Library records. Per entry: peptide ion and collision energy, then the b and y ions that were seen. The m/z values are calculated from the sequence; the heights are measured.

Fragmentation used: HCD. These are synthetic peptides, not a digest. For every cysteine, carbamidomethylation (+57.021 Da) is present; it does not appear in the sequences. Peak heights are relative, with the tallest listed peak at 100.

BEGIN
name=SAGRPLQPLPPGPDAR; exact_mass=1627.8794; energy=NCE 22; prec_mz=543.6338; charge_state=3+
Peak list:
- 709.3628: 100 [y7]
- 355.1850: 62 [y7++]
- 404.2272: 49 [b8++]
- 460.7693: 49 [b9++]
- 710.3944: 45 [b7]
- 920.5312: 28 [b9]
- 355.7008: 25 [b7++]
- 612.3100: 11 [y6]
- 509.2956: 5 [b10++]
- 919.4996: 4 [y9]
- 460.2534: 4 [y9++]
- 735.9124: 3 [y14++]
- 246.1561: 3 [y2]
- 582.3358: 2 [b6]
- 515.2573: 2 [y5]
- 159.0764: 2 [b2]
- 807.4471: 1 [b8]
- 822.4468: 1 [y8]
- 372.1990: 1 [b4]
- 306.6586: 1 [y6++]
- 557.8220: 1 [b11++]
END

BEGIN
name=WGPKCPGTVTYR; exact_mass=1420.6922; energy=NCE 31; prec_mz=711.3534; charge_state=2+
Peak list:
- 793.4203: 100 [y7]
- 953.4509: 56 [y8]
- 589.8030: 30 [y10++]
- 618.3137: 21 [y11++]
- 175.1190: 11 [y1]
- 629.2864: 8 [b5]
- 1081.5459: 4 [y9]
- 244.1080: 3 [b2]
- 439.2299: 3 [y3]
- 538.2984: 3 [y4]
- 1178.5986: 3 [y10]
- 469.2558: 3 [b4]
- 696.3675: 2 [y6]
- 639.3461: 2 [y5]
END

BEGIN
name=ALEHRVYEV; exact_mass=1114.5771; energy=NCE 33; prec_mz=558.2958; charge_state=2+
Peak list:
- 931.4632: 100 [y7]
- 802.4206: 80 [y6]
- 185.1284: 38 [b2]
- 499.7563: 34 [b8++]
- 665.3617: 27 [y5]
- 401.7140: 24 [y6++]
- 607.3311: 23 [b5]
- 706.3995: 20 [b6]
- 435.2350: 18 [b7++]
- 998.5054: 16 [b8]
- 869.4628: 15 [b7]
- 353.7034: 15 [b6++]
- 304.1692: 14 [b5++]
- 522.7773: 13 [y8++]
- 118.0863: 12 [y1]
- 466.2352: 12 [y7++]
- 509.2606: 8 [y4]
- 1044.5472: 6 [y8]
- 247.1288: 5 [y2]
- 451.2299: 4 [b4]
- 410.1922: 3 [y3]
- 314.1711: 2 [b3]
END

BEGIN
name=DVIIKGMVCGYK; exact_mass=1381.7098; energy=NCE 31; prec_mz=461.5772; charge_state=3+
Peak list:
- 814.3586: 100 [y7]
- 471.7304: 86 [y8++]
- 942.4536: 62 [y8]
- 215.1026: 36 [b2]
- 584.8145: 34 [y10++]
- 528.2725: 30 [y9++]
- 527.2283: 26 [y4]
- 147.1128: 25 [y1]
- 626.2966: 15 [y5]
- 367.1976: 11 [y3]
- 1055.5376: 6 [y9]
- 310.1761: 5 [y2]
- 328.1867: 4 [b3]
- 264.1178: 2 [y4++]
- 441.2708: 2 [b4]
- 626.3872: 2 [b6]
END

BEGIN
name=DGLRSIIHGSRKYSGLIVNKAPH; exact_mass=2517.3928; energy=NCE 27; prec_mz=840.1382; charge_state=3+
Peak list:
- 1133.6426: 100 [b21++]
- 253.1295: 81 [y2]
- 1098.1240: 29 [b20++]
- 156.0768: 26 [y1]
- 324.1666: 12 [y3]
- 977.0551: 6 [b18++]
- 1034.0765: 6 [b19++]
- 927.5209: 4 [b17++]
- 596.8309: 3 [b11++]
END

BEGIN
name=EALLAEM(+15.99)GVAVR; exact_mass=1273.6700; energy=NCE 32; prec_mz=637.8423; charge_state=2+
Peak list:
- 848.4294: 100 [y8]
- 201.0870: 63 [b2]
- 314.1711: 53 [b3]
- 777.3923: 47 [y7]
- 961.5135: 41 [y9]
- 501.3144: 25 [y5]
- 648.3497: 24 [y6]
- 345.2245: 23 [y3]
- 175.1190: 21 [y1]
- 1074.5975: 6 [y10]
- 274.1874: 6 [y2]
- 481.2604: 6 [y9++]
- 427.2551: 6 [b4]
- 424.7184: 5 [y8++]
- 444.2929: 4 [y4]
- 389.1998: 3 [y7++]
- 537.8024: 3 [y10++]
- 324.6785: 2 [y6++]
- 627.3348: 2 [b6]
- 498.2922: 2 [b5]
- 831.3917: 1 [b8]
- 930.4601: 1 [b9]
- 774.3702: 1 [b7]
END

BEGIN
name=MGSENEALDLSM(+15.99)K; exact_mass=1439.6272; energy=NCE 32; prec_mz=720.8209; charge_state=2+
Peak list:
- 793.4124: 100 [y7]
- 609.2913: 78 [y5]
- 381.1802: 76 [y3]
- 722.3753: 67 [y6]
- 494.2643: 62 [y4]
- 1036.4979: 52 [y9]
- 189.0692: 42 [b2]
- 276.1013: 42 [b3]
- 922.4550: 38 [y8]
- 294.1482: 33 [y2]
- 1309.5940: 22 [y12]
- 405.1439: 19 [b4]
- 147.1128: 17 [y1]
- 1252.5725: 11 [y11]
- 648.2294: 11 [b6]
- 1165.5405: 11 [y10]
- 519.1868: 8 [b5]
- 719.2665: 7 [b7]
- 947.3775: 7 [b9]
- 832.3505: 4 [b8]
- 1147.4935: 4 [b11]
- 626.7899: 2 [y11++]
- 1060.4615: 1 [b10]
END

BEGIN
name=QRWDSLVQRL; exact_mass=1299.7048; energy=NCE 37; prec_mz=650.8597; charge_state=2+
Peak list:
- 715.4461: 100 [y6]
- 585.3123: 78 [b9++]
- 586.2732: 67 [b4]
- 786.3893: 66 [b6]
- 1016.5524: 66 [y8]
- 885.4577: 62 [b7]
- 285.1670: 38 [b2]
- 830.4730: 38 [y7]
- 673.3052: 30 [b5]
- 515.3300: 24 [y4]
- 416.2616: 24 [y3]
- 1013.5163: 20 [b8]
- 628.4141: 13 [y5]
- 132.1019: 9 [y1]
- 288.2030: 9 [y2]
- 443.2325: 6 [b7++]
END